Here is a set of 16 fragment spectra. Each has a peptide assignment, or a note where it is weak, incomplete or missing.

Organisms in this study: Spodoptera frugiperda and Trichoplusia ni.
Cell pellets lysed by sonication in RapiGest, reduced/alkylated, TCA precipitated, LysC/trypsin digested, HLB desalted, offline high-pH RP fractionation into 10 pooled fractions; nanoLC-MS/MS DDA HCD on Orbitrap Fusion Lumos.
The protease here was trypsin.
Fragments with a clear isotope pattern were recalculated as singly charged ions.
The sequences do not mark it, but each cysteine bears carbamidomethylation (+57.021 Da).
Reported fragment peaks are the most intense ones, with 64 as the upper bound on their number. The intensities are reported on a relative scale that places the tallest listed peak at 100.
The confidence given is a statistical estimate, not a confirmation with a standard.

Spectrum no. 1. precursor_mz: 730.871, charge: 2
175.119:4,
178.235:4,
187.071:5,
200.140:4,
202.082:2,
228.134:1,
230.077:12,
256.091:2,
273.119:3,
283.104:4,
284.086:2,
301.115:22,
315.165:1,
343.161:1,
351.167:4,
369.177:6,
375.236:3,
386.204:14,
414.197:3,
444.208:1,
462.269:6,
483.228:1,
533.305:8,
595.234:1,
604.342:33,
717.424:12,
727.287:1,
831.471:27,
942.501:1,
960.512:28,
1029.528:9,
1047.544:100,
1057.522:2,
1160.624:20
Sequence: AN[Deamidated]NISENIAASTVR 95%
Order not shown by the fragments: A1-N2, T12-V13
Matched peaks:
1047.544 → y10+
604.342 → y6+
960.512 → y9+
831.471 → y8+
301.115 → b3+
1160.624 → y11+
386.204 → a4+
717.424 → y7+
230.077 → int(N[Deamidated]N)
1029.528 → y10-H2O+
533.305 → y5+
462.269 → y4+
187.071 → b2+
200.140 → int(NI-CO)
175.119 → y1+
283.104 → b3-H2O+
414.197 → b4+
375.236 → y3+
273.119 → a3+
202.082 → int(N[Deamidated]N-CO)
284.086 → b3-NH3+
343.161 → int(N[Deamidated]NI)
228.134 → int(NI)
444.208 → int(NISE)
315.165 → int(NIS)
942.501 → y9-H2O+
727.287 → b7-NH3+

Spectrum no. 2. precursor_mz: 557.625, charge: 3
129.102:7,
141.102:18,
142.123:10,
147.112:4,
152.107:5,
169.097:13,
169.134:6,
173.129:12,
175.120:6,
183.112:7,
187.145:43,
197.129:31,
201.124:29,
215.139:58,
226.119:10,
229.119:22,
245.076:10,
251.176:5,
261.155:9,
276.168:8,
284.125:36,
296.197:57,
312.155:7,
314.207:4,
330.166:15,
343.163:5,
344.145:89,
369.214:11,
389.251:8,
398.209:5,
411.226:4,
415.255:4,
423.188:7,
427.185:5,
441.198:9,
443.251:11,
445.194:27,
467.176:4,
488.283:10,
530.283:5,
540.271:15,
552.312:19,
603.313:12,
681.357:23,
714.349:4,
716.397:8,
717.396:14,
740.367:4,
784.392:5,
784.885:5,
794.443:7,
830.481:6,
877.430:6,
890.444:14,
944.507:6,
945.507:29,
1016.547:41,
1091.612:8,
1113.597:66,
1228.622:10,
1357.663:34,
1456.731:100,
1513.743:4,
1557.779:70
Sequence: LTVEDPVTLEYITR, carrying a sodium ion in place of a proton (+21.982 Da) at an undetermined site 85%; or LTVEDPVTIEYITR + a sodium ion in place of a proton (+21.982 Da) (site open) 5%
The sequence fits with Ile and with Leu.
Matched peaks (best match):
1456.731 → y12+
1557.779 → y13+
215.139 → b2+
296.197 → b3-H2O+
187.145 → a2+
1357.663 → y11+
197.129 → b2-H2O+
201.124 → int(TV)
681.357 → y5+
229.119 → int(VE)
552.312 → y4+
330.166 → int(TVE)
173.129 → int(TV-CO)
443.251 → b4+
1228.622 → y10+
276.168 → y2+
389.251 → y3+
1091.612 → y9+
312.155 → int(TVE-H2O)
794.443 → y6+
183.112 → int(TV-H2O)
877.430 → b8+
175.120 → y1+
467.176 → int(TVED[Cation:Na])
415.255 → a4+
314.207 → b3+

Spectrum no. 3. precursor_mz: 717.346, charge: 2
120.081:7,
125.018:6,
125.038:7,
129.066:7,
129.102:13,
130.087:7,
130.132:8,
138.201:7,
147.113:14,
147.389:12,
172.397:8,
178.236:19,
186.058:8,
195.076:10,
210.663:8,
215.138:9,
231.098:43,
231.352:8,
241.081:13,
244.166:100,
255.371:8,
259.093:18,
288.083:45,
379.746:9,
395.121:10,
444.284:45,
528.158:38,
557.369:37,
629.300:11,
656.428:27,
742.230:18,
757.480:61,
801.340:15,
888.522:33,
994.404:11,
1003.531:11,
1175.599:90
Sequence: EEN[Deamidated]GDMTVLSLPK 90%
Order not shown by the fragments: N3-D5, S10-L11
Matched peaks:
244.166 → y2+
1175.599 → y11+
757.480 → y7+
444.284 → y4+
288.083 → int(N[Deamidated]GD)
231.098 → a2+
528.158 → b5-H2O+
557.369 → y5+
888.522 → y8+
656.428 → y6+
259.093 → b2+
147.113 → y1+
129.102 → y1-H2O+
241.081 → b2-H2O+
130.087 → y1-NH3+

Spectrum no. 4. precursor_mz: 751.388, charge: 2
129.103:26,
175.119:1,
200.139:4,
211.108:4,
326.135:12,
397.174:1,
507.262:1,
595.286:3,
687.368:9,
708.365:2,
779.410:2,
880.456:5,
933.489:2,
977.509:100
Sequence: LN[Ammonia-loss]DAKPTAITSTMR 75%
Matched peaks:
977.509 → y9+
326.135 → b3+
880.456 → y8+
211.108 → b2+
200.139 → int(AK)
595.286 → y5+
779.410 → y7+
708.365 → y6+
397.174 → b4+
175.119 → y1+

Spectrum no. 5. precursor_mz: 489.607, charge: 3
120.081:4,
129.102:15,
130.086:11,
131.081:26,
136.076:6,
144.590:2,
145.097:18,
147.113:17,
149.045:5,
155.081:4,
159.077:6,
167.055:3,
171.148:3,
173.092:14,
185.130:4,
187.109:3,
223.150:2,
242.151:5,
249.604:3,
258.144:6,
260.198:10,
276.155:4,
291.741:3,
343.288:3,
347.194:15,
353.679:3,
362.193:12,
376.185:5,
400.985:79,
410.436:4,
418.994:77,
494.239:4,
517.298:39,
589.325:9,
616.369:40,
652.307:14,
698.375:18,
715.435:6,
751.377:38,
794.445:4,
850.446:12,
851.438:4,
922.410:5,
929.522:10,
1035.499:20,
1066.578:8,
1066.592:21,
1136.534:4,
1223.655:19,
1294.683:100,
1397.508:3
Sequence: SALQHDVVVGLAEK via the M+1 peak 99%
Order not shown by the fragments: S1-A2, L3-Q4, G10-L11
Matched peaks:
616.369 → y6+
517.298 → y5+
751.377 → b7+
131.081 → a2+
1066.592 → y10+
147.113 → y1+
347.194 → y3+
129.102 → y1-H2O+
652.307 → b6+
850.446 → b8+
130.086 → y1-NH3+
929.522 → y9+
589.325 → y11-NH3++
159.077 → b2+
715.435 → y7+
258.144 → y2-H2O+
242.151 → int(GLA)
376.185 → b7++
276.155 → y2+
494.239 → int(LQHD)

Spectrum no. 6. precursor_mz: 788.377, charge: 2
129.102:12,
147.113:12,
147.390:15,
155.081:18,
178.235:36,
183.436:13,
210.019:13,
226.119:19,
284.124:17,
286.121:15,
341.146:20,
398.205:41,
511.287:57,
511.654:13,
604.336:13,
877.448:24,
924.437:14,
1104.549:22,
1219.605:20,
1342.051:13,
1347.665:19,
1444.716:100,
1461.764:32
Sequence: MPGAN[Deamidated]NISWTNLEK 50%; or MPGANN[Deamidated]ISWTNLEK 50%
Localization is not certain.
Matched peaks (best match):
1444.716 → y13+
877.448 → y7+
341.146 → int(PGAN[Deamidated])
1219.605 → y10+
1347.665 → y12+
226.119 → int(PGA)
155.081 → int(PG)
286.121 → b3+
604.336 → y5+
147.113 → y1+
129.102 → y1-H2O+

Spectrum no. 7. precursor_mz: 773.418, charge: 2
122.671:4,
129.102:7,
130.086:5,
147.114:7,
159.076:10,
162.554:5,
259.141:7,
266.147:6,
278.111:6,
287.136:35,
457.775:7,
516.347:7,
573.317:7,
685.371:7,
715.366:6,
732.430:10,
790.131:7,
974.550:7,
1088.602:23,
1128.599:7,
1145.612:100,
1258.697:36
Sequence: SAQIGNLESELQKK via the M+1 peak 99%
Order not shown by the fragments: S1-A2, L7-E8, S9-E10, L11-K13
Matched peaks:
1145.612 → y10+
1258.697 → y11+
287.136 → b3+
1088.602 → y9+
159.076 → b2+
732.430 → y6+
129.102 → y1-H2O+
685.371 → y12-NH3++
1128.599 → y10-NH3+
147.114 → y1+
573.317 → y10++
516.347 → y4+
974.550 → y8+
259.141 → a3+
130.086 → y1-NH3+

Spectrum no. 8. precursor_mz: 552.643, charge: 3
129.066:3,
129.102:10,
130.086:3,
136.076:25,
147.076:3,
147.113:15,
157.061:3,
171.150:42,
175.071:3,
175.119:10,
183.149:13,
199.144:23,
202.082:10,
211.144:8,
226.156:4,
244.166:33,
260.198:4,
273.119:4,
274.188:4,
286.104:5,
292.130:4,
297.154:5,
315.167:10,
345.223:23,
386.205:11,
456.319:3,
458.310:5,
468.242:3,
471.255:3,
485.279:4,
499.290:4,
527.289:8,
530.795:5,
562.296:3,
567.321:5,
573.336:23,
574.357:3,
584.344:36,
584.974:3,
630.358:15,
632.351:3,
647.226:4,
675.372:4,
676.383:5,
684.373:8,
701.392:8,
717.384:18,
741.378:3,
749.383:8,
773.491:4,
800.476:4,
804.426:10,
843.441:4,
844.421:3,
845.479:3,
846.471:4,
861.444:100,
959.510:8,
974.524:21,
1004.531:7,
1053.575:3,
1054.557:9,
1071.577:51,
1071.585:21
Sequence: VVLSNAPLGSSNQQIK via the M+1 peak 99%
Order not shown by the fragments: L3-A6, N12-Q14
Matched peaks:
861.444 → y8+
1071.577 → y10+
171.150 → a2+
584.344 → b6+
199.144 → b2+
974.524 → y9+
717.384 → y6+
630.358 → y5+
147.113 → y1+
183.149 → int(PL-CO)
386.205 → int(LSNA)
804.426 → y7+
315.167 → int(LSN)
202.082 → int(SN)
129.102 → y1-H2O+
1054.557 → y10-NH3+
527.289 → y10-H2O++
211.144 → int(PL)
567.321 → b6-NH3+
297.154 → int(LSN-H2O)
499.290 → y4-NH3+
843.441 → y8-H2O+
273.119 → int(SNA)
260.198 → y2+
147.076 → int(SS-CO)
157.061 → int(SS-H2O)
844.421 → y8-NH3+
130.086 → y1-NH3+
175.071 → int(SS)
1053.575 → y10-H2O+

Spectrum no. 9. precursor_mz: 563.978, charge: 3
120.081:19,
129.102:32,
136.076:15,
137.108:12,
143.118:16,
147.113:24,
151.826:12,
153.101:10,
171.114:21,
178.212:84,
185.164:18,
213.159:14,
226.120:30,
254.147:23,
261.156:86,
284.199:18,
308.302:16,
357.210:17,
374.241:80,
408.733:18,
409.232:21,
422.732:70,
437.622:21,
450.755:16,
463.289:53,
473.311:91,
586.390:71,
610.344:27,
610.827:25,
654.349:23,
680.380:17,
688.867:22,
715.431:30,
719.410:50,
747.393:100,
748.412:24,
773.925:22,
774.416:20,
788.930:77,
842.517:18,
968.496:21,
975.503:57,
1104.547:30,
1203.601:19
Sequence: no confident match

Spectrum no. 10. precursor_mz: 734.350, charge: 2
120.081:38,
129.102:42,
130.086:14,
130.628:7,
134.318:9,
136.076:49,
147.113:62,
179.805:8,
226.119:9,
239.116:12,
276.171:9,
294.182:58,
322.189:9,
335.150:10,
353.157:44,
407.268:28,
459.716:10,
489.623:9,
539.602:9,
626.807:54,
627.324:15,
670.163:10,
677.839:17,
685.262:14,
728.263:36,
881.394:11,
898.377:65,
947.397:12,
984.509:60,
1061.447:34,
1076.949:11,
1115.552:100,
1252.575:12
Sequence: [Carbamyl]-ATHMDELGYLFK 70%
Matched peaks:
1115.552 → y9+
898.377 → b8+
147.113 → y1+
984.509 → y8+
294.182 → y2+
626.807 → y10++
136.076 → immonium Y
353.157 → b3+
129.102 → y1-H2O+
120.081 → immonium F
728.263 → b6+
1061.447 → b9+
407.268 → y3+
130.086 → y1-NH3+
239.116 → int(TH)
335.150 → b3-H2O+
276.171 → y2-H2O+

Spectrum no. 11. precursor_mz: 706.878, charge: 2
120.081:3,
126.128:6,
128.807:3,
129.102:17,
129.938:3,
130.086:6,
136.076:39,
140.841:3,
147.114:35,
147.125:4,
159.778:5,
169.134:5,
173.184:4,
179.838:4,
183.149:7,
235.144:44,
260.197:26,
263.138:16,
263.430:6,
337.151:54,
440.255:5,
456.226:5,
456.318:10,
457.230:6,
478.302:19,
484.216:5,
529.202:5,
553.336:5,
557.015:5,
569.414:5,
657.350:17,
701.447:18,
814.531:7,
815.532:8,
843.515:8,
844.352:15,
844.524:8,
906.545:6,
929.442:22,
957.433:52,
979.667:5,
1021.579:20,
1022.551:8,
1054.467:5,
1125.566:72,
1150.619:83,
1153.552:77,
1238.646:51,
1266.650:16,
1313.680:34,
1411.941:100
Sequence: VYEDMLAIPVIK plus a sodium ion in place of a proton (+21.982 Da), site not determined 90%
Matched peaks:
1150.619 → y10+
1153.552 → b10+
1125.566 → a10+
957.433 → b8+
1238.646 → a11+
235.144 → a2+
136.076 → immonium Y
147.114 → y1+
1313.680 → y11+
260.197 → y2+
929.442 → a8+
1021.579 → y9+
129.102 → y1-H2O+
657.350 → y11++
263.138 → b2+
1266.650 → b11+
844.352 → b7+
456.318 → y4+
130.086 → y1-NH3+

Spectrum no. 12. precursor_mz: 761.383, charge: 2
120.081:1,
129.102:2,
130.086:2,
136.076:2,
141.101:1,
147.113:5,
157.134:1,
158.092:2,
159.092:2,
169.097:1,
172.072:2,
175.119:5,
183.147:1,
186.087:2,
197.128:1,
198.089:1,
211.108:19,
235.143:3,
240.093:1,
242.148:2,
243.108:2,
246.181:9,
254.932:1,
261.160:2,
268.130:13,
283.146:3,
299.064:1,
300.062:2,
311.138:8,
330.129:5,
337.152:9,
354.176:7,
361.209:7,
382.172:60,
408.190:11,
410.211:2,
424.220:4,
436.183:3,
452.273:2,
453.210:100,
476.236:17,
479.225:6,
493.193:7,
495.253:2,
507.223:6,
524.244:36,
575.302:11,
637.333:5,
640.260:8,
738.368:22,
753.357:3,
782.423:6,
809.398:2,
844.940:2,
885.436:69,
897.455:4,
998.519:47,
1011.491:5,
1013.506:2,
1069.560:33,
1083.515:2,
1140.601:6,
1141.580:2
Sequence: IN[Ammonia-loss]GNAAIFYVDDVK 70%
Matched peaks:
453.210 → b5+
885.436 → y7+
382.172 → b4+
998.519 → y8+
524.244 → b6+
1069.560 → y9+
738.368 → y6+
211.108 → b2+
476.236 → y4+
268.130 → b3+
575.302 → y5+
246.181 → y2+
311.138 → int(FY)
354.176 → a4+
493.193 → int(YVDD)
361.209 → y3+
507.223 → b6-NH3+
1140.601 → y10+
637.333 → b7+
147.113 → y1+
330.129 → int(VDD)
436.183 → b5-NH3+
283.146 → int(FY-CO)
172.072 → int(GN)
136.076 → immonium Y
130.086 → y1-NH3+
261.160 → int(IF)
186.087 → int(NA)
158.092 → int(NA-CO)
410.211 → int(FYV)
129.102 → y1-H2O+
243.108 → int(GNA)
120.081 → immonium F

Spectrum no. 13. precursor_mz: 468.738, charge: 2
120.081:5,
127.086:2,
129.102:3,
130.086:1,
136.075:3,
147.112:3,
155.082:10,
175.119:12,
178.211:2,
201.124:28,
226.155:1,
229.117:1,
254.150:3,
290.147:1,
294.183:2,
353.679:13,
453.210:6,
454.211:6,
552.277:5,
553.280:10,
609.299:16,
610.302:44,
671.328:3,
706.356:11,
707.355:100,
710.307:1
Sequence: DIPGVYDR via the M+2 peak 99%
Order not shown by the fragments: D1-I2
Matched peaks:
707.355 → y6+ isotope
610.302 → y5+ isotope
201.124 → a2+
609.299 → y5+
353.679 → y6++
175.119 → y1+
706.356 → y6+
553.280 → y4+ isotope
453.210 → y3+
552.277 → y4+
136.075 → immonium Y
254.150 → int(PGV)
229.117 → b2+
290.147 → y2+

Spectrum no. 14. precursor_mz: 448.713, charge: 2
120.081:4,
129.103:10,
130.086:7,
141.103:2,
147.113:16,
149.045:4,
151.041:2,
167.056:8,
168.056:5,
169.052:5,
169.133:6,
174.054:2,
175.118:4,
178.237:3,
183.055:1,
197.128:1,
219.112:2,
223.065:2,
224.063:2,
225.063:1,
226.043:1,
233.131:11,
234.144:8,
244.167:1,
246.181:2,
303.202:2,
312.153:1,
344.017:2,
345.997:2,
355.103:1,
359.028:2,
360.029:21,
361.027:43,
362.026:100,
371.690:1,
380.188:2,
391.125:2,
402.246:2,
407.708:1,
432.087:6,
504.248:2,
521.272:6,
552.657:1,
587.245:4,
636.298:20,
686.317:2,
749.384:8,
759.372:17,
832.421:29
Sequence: M[Oxidation]LDW[Dioxidation]GVK 90%
Order not shown by the fragments: none
Matched peaks:
636.298 → y5+
147.113 → y1+
233.131 → a2+
129.103 → y1-H2O+
749.384 → y6+
130.086 → y1-NH3+
521.272 → y4+
587.245 → b5-CH4SO+
686.317 → b6-CH4SO+
504.248 → y4-NH3+
303.202 → y3+
246.181 → y2+
312.153 → b3-CH4SO+
197.128 → b2-CH4SO+

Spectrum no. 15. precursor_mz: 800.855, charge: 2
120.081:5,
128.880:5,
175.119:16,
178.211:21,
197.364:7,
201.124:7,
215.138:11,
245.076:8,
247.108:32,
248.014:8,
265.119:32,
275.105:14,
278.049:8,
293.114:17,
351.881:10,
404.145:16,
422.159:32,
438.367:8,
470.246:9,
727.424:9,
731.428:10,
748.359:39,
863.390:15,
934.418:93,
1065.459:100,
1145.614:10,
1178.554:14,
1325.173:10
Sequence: EYELMADFMSHAR via the M+1 peak 99%
Order not shown by the fragments: E1-Y2, F8-M9, S10-A12
Matched peaks:
1065.459 → y9+
934.418 → y8+
748.359 → y6+
265.119 → a2+
422.159 → b3+
293.114 → b2+
175.119 → y1+
404.145 → b3-H2O+
863.390 → y7+
275.105 → b2-H2O+
1178.554 → y10+
470.246 → y4+
120.081 → immonium F

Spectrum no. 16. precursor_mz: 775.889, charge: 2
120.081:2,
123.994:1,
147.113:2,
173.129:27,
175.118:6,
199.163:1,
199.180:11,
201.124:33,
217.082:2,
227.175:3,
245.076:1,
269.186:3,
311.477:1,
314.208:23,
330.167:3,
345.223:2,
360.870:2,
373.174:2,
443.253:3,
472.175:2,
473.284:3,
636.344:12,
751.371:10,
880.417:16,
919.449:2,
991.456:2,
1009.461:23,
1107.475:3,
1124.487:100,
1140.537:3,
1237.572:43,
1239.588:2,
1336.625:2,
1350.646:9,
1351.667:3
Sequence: SLLIDEEDYQGLR 99%
Order not shown by the fragments: S1-L2, G11-L12
Matched peaks:
1124.487 → y9+
1237.572 → y10+
201.124 → b2+
173.129 → a2+
1009.461 → y8+
314.208 → b3+
880.417 → y7+
636.344 → y5+
199.180 → int(LL-CO)
751.371 → y6+
1350.646 → y11+
175.118 → y1+
227.175 → int(LL)
473.284 → y4+
991.456 → y8-H2O+
345.223 → y3+
217.082 → int(DE-CO)
245.076 → int(DE)